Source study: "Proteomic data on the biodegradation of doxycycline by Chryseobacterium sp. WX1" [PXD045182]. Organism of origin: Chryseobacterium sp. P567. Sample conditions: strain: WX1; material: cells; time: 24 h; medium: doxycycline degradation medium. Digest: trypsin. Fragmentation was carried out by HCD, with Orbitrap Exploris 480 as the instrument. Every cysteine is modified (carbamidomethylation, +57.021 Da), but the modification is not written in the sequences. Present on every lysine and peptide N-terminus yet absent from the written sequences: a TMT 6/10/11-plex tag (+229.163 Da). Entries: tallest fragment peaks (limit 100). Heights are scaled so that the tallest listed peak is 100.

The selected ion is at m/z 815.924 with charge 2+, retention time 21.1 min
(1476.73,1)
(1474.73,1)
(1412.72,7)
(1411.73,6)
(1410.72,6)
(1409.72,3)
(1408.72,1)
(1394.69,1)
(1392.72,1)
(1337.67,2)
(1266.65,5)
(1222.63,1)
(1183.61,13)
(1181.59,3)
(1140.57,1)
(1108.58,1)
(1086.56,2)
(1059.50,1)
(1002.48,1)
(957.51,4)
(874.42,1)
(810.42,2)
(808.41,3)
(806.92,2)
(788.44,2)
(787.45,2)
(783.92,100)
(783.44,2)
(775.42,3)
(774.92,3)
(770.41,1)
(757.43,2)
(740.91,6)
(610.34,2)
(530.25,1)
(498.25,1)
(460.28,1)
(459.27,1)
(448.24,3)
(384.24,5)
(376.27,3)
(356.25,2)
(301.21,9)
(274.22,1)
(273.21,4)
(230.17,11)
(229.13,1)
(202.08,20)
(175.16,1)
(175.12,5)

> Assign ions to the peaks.
y1 +R at 175.12; y4 +NVA at 459.27; y7 +QGL at 757.43; y9 +AE at 957.51; y10 +E at 1086.56; y11 +P at 1183.61; b1 +A at 301.21; b2 +M[Oxidation] at 448.24; b6 at 874.42; b7 +Q at 1002.48; b8 +G at 1059.50; y2-NH3 at 229.13; y12-CH4SO at 1266.65; b2-CH4SO at 384.24; b4-CH4SO at 610.34; b6-CH4SO at 810.42; b9-CH4SO at 1108.58; b10-CH4SO at 1222.63; a1 at 273.21; p-CH4SO(2+) at 783.92; p-H2O(2+) at 806.92; whole tag at 230.17

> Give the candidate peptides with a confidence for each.
AM[Oxidation]PEAEQGLNVAR
Estimated probability: 99%
Lower-ranked matches: none found